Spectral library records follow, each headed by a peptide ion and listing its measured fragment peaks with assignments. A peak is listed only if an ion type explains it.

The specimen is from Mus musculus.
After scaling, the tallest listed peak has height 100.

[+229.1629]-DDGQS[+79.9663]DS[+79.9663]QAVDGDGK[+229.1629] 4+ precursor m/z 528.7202
```
moz 145.062 i 10 annotation internal DG-CO
moz 173.057 i 15 annotation internal DG
moz 217.153 i 8 annotation y2++
moz 230.171 i 30 annotation intact tag
moz 265.661 i 6 annotation y3-H2O++
moz 274.667 i 11 annotation y3++
moz 345.199 i 7 annotation b1
moz 376.277 i 63 annotation y1
moz 433.299 i 100 annotation y2
moz 460.226 i 26 annotation b2
moz 517.247 i 28 annotation b3
moz 548.327 i 23 annotation y3
moz 587.338 i 6 annotation y4-H2O
moz 605.349 i 22 annotation y4
moz 617.313 i 8 annotation a4
moz 645.307 i 28 annotation b4
moz 702.365 i 16 annotation y5-H2O
moz 714.329 i 8 annotation b5-H3PO4
moz 720.376 i 21 annotation y5
moz 829.357 i 12 annotation b6-H3PO4
```
Assignment confidence: 99%

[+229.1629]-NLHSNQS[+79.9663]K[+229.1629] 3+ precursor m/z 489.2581
```
moz 110.072 i 90 annotation imm. H
moz 202.083 i 5 annotation internal SN
moz 230.171 i 80 annotation intact tag
moz 297.682 i 23 annotation b3++
moz 316.218 i 6 annotation a1
moz 332.193 i 9 annotation b4-H2O++
moz 341.198 i 14 annotation b4++
moz 344.214 i 62 annotation b1
moz 376.277 i 46 annotation y1
moz 389.215 i 7 annotation b5-H2O++
moz 398.220 i 4 annotation b5++
moz 429.303 i 37 annotation a2
moz 445.298 i 28 annotation y2-H3PO4
moz 456.599 i 3 annotation prec-H3PO4+++
moz 457.298 i 100 annotation b2
moz 543.275 i 3 annotation y2
moz 566.363 i 11 annotation a3
moz 573.357 i 12 annotation y3-H3PO4
moz 594.358 i 14 annotation b3
moz 681.387 i 3 annotation b4
moz 687.401 i 8 annotation y4-H3PO4
moz 774.433 i 10 annotation y5-H3PO4
moz 795.434 i 3 annotation b5
```
Assignment confidence: 99%